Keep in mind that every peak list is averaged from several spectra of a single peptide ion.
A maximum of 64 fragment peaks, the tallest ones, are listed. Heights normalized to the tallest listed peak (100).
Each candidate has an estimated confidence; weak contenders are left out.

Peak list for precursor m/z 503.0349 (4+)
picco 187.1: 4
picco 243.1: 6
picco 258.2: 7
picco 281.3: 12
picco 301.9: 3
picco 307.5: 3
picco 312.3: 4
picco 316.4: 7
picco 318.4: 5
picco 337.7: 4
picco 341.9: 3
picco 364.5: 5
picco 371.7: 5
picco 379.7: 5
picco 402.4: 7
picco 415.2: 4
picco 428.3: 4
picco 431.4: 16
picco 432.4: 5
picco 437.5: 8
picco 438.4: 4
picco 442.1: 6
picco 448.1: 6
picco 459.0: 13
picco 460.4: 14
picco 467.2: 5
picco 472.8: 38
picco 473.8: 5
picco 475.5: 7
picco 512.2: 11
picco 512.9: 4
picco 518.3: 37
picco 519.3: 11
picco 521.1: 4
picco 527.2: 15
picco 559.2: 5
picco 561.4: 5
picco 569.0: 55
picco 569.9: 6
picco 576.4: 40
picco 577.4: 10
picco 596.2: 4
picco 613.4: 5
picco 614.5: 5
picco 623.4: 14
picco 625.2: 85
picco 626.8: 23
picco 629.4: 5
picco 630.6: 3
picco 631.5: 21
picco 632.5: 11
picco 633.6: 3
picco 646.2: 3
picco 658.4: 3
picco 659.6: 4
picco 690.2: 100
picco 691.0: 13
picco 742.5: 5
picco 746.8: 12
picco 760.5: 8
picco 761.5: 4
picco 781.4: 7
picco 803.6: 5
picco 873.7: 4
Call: HLIPDPHNVILELSLNGK, 0.99
PTMs: none
Elemental formula: C91H149N25O26
Calculated monoisotopic mass: 2008.1106 Da
Bond coverage: 7 of 17
Protein: Oxaloacetate tautomerase oaa1, mitochondrial (oaa1, Q9P7L4)
Location: 129-146
Explained peaks:
* 431.4 = y(4)
* 432.4 = y(4) isotope
* 437.5 = y(8)^2
* 460.4 = b(12)^3
* 512.2 = b(9)^2
* 518.3 = y(5)
* 519.3 = y(5) isotope
* 527.2 = b(14)^3
* 569.0 = b(10)^2
* 576.4 = b(5)
* 577.4 = b(5) isotope
* 613.4 = y(6)-H2O
* 631.5 = y(6)
* 632.5 = y(6) isotope
* 690.2 = b(12)^2
* 742.5 = y(7)-H2O
* 746.8 = b(13)^2
* 760.5 = y(7)
* 761.5 = y(7) isotope
* 873.7 = y(8)

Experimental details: organism=Schizosaccharomyces pombe. Method used for fragmentation: CID. Fragment masses are of low resolution, good to about 0.5 m/z.